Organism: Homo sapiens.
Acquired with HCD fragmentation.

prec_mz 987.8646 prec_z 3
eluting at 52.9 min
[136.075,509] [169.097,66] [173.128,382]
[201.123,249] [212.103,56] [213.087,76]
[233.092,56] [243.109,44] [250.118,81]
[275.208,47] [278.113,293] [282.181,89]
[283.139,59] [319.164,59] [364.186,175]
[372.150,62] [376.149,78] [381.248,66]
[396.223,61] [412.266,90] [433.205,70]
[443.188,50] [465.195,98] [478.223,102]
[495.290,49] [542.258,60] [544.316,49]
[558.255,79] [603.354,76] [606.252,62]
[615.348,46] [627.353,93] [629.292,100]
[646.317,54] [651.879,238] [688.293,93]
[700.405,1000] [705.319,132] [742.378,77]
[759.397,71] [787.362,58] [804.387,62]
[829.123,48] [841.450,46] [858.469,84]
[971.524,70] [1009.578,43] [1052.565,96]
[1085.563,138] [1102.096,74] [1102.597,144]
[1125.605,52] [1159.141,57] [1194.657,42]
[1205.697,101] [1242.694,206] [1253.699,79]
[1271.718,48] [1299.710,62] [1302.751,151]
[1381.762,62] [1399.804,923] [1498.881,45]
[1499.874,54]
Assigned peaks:
275.208  y2 +KK
412.266  y3 +H
1009.578  y8
1205.697  y10 +PV
603.354  y10 2+
1302.751  y11 +P
651.879  y11 2+
1399.804  y12 +P
700.405  y12 2+
1498.881  y13 +V
1052.565  y18 2+
1102.096  y19 2+ +V
1299.710  y23 2+
201.123  b2 +SL
364.186  b3 +Y
646.317  b6 +NPA
759.397  b7 +I
858.469  b8 +V
558.255  b5-NH3
629.292  b6-NH3
742.378  b7-NH3
841.450  b8-NH3
173.128  a2
169.097  internal-PA
212.103  internal-NP
243.109  internal-NQ
250.118  internal-YN-CO
278.113  internal-YN
282.181  internal-PAI
283.139  internal-NPA
372.150  internal-NQE
381.248  internal-PAIV
396.223  internal-NPAI
443.188  internal-ANQE
544.316  internal-PAIVY
615.348  internal-PAIVYA
136.075  imm. Y
1102.597  y19 2+ isotope
1499.874  y13 isotope
Proposed sequence: SLYNPAIVYANQEVPPPVEQQLVHKK
Estimated confidence: secure, 99%
Mods: none
Monoisotopic mass: 2960.5760 Da
Intensity explained: 75%
Protein: Chondroitin sulfate N-acetylgalactosaminyltransferase 2 (CSGALNACT2, Q8N6G5)
Position in protein: 397-422
Species: Homo sapiens
Observed mass: 2960.572 Da
Order taken from the database: S1-L2, N4-A6, Y9-E13, P17-V18, E19-V23